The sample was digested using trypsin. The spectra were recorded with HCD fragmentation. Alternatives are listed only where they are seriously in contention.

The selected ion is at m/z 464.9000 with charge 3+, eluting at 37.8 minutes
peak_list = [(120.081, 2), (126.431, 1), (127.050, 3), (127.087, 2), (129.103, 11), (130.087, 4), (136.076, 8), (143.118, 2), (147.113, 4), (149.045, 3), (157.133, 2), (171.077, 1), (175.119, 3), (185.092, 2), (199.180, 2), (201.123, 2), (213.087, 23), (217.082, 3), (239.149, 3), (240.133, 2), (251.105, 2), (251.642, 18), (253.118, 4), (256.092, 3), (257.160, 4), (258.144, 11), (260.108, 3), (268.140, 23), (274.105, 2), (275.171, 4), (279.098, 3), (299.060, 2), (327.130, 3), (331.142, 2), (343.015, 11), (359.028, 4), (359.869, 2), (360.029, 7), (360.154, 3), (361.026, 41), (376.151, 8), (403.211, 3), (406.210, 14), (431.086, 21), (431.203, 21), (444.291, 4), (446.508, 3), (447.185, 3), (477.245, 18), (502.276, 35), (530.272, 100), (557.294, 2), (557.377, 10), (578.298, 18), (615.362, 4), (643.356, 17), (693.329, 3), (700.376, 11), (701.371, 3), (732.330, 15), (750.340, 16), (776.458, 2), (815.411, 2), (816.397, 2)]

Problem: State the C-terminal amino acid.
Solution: Lysine (K).

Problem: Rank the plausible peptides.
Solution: [Gln->pyro-Glu]-QRYVLGDTAMQK - 99%

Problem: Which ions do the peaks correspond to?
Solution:
- 129.103: y1-H2O
- 130.087: y1-NH3
- 136.076: imm. Y
- 147.113: y1
- 217.082: internal DT
- 256.092: internal GDT-H2O
- 257.160: y2-H2O
- 258.144: y2-NH3
- 260.108: internal MQ
- 268.140: b2
- 274.105: internal GDT
- 275.171: y2
- 331.142: internal AMQ
- 403.211: a3
- 406.210: y3
- 431.203: b3
- 477.245: y4
- 502.276: a4
- 530.272: b4
- 578.298: y5
- 615.362: a5
- 643.356: b5
- 693.329: y6
- 700.376: b6
- 732.330: y7-H2O
- 750.340: y7
- 815.411: b7